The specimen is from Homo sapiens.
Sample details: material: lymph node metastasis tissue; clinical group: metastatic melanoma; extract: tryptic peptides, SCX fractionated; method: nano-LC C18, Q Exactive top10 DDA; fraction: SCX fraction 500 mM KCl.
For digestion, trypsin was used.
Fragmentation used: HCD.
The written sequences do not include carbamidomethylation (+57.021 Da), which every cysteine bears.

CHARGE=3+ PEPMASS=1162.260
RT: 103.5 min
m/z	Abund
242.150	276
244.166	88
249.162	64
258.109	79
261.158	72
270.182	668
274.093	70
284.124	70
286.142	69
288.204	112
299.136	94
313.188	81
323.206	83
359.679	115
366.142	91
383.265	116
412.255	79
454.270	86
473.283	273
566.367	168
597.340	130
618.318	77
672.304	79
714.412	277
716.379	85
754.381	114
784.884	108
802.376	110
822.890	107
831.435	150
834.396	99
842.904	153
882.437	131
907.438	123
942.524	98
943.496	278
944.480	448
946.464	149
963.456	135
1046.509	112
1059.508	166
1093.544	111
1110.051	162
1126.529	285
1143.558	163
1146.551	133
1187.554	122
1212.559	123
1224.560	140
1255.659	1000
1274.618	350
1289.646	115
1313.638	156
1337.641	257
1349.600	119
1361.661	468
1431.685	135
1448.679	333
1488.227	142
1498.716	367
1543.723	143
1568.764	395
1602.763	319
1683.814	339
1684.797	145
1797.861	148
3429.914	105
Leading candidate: VAVIQFSDDPKVEFLLNAHSSKDEVQN(deam)AVQR
Match probability: 70%
Runners-up: VAVIQFSDDPKVEFLLNAHSSKDEVQ(deam)NAVQR - 20%
Positional isomers that this scan does not fully resolve.
Protein match: Collagen alpha-3(VI) chain (COL6A3, P12111) | Location: 1271-1301 | Neutral mass: 3483.758 Da
Peaks accounted for (best match): 270.182: b3, 286.142: y5-NH3^2+, 383.265: b4, 412.255: AVIQ internal, 473.283: y4, 716.379: y6, 944.480: y8, 1059.508: y9, 1093.544: y19^2+, 1255.659: y22^2+, 1274.618: y11, 1361.661: y12, 1498.716: y13, 1683.814: y15